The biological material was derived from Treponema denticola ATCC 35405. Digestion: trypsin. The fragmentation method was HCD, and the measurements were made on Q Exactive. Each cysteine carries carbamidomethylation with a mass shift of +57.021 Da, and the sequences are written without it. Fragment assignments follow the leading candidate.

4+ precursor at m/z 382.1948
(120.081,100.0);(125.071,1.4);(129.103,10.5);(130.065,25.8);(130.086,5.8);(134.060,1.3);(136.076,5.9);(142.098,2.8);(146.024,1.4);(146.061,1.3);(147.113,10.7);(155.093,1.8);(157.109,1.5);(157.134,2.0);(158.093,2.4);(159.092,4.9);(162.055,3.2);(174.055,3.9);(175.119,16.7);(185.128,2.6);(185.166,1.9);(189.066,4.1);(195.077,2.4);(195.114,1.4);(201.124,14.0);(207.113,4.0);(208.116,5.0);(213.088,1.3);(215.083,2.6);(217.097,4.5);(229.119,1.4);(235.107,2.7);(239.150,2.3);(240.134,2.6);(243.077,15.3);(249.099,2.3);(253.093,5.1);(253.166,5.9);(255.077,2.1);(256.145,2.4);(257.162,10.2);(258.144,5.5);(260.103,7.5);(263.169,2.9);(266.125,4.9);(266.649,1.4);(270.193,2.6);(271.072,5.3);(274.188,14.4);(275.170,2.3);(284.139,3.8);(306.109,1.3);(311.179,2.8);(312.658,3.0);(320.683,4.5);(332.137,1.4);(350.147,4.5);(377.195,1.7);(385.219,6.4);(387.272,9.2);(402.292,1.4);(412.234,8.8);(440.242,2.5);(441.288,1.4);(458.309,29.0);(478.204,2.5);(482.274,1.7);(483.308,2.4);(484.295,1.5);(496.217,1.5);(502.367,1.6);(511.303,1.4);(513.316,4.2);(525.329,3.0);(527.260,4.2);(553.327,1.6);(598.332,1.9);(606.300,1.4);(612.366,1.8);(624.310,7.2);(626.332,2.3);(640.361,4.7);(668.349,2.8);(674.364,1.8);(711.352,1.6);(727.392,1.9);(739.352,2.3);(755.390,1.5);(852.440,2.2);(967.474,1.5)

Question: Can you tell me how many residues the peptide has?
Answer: Residue count: 12.

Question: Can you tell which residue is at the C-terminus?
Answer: K (lysine).

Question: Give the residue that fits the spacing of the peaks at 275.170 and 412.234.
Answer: Delta = 137.064; match: histidine (H) (residue mass 137.059).

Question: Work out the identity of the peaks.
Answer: 120.081 -> imm. F, 147.113 -> y1, 129.103 -> y1-H2O, 257.162 -> y2-H2O, 412.234 -> y3, 624.310 -> y5, 385.219 -> internal DIR, 130.086 -> y1-NH3, 258.144 -> y2-NH3, 159.092 -> imm. W, 350.147 -> internal PDH, 527.260 -> y4, 312.658 -> y5^2, 235.107 -> a2, 440.242 -> internal RPW, 478.204 -> internal PDHQ, 275.170 -> y2, 482.274 -> internal DIRP, 711.352 -> y6, 553.327 -> internal IRPW, 266.649 -> b4^2, 606.300 -> y5-H2O

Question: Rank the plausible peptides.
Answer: FDIRPWSPDHQK, 99%

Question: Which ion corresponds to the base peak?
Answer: The ion imm. F gives the peak at m/z 120.081; it corresponds to the immonium ion of phenylalanine.

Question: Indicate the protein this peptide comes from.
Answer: Transcriptional coactivator p15 (PC4) C-terminal domain-containing protein (TDE_2571, Q73K20), residues 41 to 52.